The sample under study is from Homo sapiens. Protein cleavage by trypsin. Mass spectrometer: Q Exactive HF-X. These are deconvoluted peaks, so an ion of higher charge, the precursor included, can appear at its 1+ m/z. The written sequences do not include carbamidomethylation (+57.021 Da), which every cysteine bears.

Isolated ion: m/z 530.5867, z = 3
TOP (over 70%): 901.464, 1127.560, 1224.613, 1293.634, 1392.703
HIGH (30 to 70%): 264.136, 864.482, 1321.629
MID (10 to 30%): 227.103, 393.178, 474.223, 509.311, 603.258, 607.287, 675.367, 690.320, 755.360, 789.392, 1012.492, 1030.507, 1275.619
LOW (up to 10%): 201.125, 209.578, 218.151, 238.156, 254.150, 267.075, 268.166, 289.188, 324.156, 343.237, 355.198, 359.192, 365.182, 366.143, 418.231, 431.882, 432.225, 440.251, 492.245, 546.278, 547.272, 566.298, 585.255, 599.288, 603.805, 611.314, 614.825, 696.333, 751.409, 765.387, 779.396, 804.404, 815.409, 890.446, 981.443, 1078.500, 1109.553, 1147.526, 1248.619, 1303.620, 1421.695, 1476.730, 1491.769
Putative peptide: VVS[Phospho]PPEPEKEEAAK 0.99
Modifications: phosphorylation on S3
Formula: C66H109N16O27P
Calculated mass: 1588.7386 Da
Explained intensity: 59%
Bond coverage: 10 of 13
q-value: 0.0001
Protein: Cell cycle and apoptosis regulator protein 2 (CCAR2, Q8N163)
Position in protein: 567-580
Organism: Homo sapiens
Neutral mass: 1588.738 Da
Order not fixed by the main ion series: V1-S3, A13-K14
Peak identities: 201.125 -> y2-NH3; 218.151 -> y2; 227.103 -> PE internal; 267.075 -> VS[Phospho] internal; 268.166 -> b3-H3PO4; 289.188 -> y3; 324.156 -> PPE internal; 355.198 -> PEK internal; 366.143 -> b3; 418.231 -> y4; 547.272 -> y5; 603.805 -> y11-H2O++; 675.367 -> y6; 804.404 -> y7; 901.464 -> y8; 1012.492 -> y9-H2O; 1030.507 -> y9; 1109.553 -> y10-H2O; 1127.560 -> y10; 1224.613 -> y11; 1293.634 -> y12-H3PO4; 1392.703 -> y13-H3PO4